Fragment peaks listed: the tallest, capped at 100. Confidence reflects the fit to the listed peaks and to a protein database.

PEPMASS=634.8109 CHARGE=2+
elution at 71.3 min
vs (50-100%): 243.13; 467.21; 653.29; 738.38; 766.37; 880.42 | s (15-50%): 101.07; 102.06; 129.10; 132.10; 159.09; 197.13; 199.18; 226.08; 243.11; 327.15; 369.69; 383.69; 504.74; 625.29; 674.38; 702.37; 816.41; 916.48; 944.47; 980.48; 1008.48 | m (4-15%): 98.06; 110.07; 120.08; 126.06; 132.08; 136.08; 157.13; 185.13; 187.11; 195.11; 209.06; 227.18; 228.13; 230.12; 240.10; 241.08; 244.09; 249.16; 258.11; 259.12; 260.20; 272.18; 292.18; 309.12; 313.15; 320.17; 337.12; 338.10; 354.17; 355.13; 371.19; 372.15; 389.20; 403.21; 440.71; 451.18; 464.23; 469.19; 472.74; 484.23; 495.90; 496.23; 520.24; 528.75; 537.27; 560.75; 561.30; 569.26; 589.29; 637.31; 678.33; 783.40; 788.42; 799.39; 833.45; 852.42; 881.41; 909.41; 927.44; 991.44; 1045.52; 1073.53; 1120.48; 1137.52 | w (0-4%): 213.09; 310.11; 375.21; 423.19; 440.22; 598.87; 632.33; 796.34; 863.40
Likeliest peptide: RYM(ox)WINQEL
Est. probability: 0.99
PTMs: oxidation on M3
Mass error: +4.2 ppm
Cleavages seen: 7 of 8
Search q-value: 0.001
From protein: Kinesin-like protein KIF7 (KIF7, Q2M1P5)
Protein positions: 1199-1207
Organism: Homo sapiens
Peaks accounted for:
- y1, 132.10
- y3, 389.20
- b2, 320.17
- b3, 467.21
- b4, 653.29
- b4++, 327.15
- b5, 766.37
- b5++, 383.69
- b6, 880.42
- b6++, 440.71
- b7, 1008.48
- b7++, 504.74
- b8, 1137.52
- b8++, 569.26
- y2-H2O, 243.13
- y3-H2O, 371.19
- b3-CH4SO, 403.21
- b4-CH4SO, 589.29
- b5-CH4SO, 702.37
- b6-CH4SO, 816.41
- b6-NH3, 863.40
- b7-CH4SO, 944.47
- b7-NH3, 991.44
- b8-NH3++, 560.75
- a2, 292.18
- a4, 625.29
- a5, 738.38
- a6, 852.42
- a7, 980.48
- internal-IN, 228.13
- internal-QE-CO, 230.12
- internal-QE-H2O, 240.10
- internal-NQ, 243.11
- internal-QE, 258.11
- imm. Q, 101.07
- imm. E, 102.06
- imm. Y, 136.08
- imm. W, 159.09

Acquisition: The sample analysed here came from Homo sapiens. Take into account that no protease digestion was applied to these peptides. MS used: orbitrap.